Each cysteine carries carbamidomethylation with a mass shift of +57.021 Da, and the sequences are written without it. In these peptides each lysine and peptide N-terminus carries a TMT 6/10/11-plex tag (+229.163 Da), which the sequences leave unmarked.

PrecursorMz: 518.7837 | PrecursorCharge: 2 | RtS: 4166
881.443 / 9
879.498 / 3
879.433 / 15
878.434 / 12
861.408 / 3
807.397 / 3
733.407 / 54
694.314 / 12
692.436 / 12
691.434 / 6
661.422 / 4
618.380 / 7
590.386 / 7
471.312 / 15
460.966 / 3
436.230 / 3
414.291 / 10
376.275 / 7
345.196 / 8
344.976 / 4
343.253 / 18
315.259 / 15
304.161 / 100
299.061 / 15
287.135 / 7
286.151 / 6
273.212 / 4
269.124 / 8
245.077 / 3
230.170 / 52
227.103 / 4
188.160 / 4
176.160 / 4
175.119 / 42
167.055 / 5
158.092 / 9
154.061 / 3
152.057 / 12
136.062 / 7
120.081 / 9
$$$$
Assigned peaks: 175.119 = y1, 304.161 = y2, 694.314 = y6, 343.253 = b1, 414.291 = b2, 471.312 = b3, 618.380 = b4, 733.407 = b5, 158.092 = y1-NH3, 286.151 = y2-H2O, 287.135 = y2-NH3, 315.259 = a1, 590.386 = a4, 245.077 = int. DE, 120.081 = immonium F, 230.170 = whole tag
Top candidate: IAGFDER [99%]
Formula: C43[13C]4H74N11[15N]O14 | Calculated mass: 1035.5552 Da | Precursor error: -2.3 ppm | Share of listed intensity explained: 70% | Cleavages seen: 6 of 6 | Observed mass: 1035.553 Da | Order not fixed by the main ion series: none

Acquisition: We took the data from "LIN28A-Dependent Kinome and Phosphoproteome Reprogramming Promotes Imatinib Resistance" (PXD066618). The material is from Homo sapiens. Recorded for this sample: material: cells; medium: IMDM with GlutaMAX and 10% fetal bovine serum; extract: pSer/pThr phosphopeptides (Ti4+-IMAC). The peptides result from digestion with trypsin. Instrument: Q Exactive Plus (fragmentation by HCD).